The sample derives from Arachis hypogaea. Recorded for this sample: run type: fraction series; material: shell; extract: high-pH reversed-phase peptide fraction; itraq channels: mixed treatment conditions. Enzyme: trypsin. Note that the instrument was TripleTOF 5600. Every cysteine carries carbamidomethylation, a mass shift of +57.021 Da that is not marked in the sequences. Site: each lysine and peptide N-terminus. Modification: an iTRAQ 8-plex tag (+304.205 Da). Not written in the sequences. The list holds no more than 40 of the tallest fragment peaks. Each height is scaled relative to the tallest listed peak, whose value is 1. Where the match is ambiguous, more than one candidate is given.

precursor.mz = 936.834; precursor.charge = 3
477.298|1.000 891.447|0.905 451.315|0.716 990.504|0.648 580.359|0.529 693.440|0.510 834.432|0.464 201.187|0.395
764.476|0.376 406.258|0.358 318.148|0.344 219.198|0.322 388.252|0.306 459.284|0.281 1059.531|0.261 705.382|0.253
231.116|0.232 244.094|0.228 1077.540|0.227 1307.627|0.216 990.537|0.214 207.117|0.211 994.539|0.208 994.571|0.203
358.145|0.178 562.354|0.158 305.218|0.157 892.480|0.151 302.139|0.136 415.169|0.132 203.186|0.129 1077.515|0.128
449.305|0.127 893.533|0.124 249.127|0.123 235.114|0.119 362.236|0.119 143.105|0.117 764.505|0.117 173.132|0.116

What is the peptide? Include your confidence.
TAPMEGVSFTVDQFTEALEK
Conf.: 99%
Close rivals: none found

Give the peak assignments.
477.298 -> b2+, 891.447 -> b6+, 451.315 -> y1+, 580.359 -> y2+, 693.440 -> y3+, 834.432 -> b5+, 764.476 -> y4+, 406.258 -> b1+, 459.284 -> b2-H2O+, 1059.531 -> b8-H2O+, 705.382 -> b4+, 1077.540 -> b8+, 1307.627 -> b10-H2O+, 990.537 -> b7+, 994.571 -> y6+, 562.354 -> y2-H2O+, 449.305 -> a2+, 893.533 -> y5+

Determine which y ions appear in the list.
y1, y2, y3, y4, y5 and y6.

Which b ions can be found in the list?
b1, b2, b4, b5, b6, b7 and b8.